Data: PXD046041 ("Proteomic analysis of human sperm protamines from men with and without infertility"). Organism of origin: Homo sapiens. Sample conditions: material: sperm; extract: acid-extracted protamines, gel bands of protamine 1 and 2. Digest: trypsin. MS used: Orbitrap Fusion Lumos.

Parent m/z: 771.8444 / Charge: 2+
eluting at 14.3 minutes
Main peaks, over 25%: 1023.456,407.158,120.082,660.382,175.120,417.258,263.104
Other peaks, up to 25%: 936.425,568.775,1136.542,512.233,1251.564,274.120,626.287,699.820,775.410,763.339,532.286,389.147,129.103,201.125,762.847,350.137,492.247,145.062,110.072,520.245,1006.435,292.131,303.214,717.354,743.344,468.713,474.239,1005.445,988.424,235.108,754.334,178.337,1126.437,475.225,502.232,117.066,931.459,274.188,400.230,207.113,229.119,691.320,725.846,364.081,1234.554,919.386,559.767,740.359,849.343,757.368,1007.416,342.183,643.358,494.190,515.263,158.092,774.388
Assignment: unknown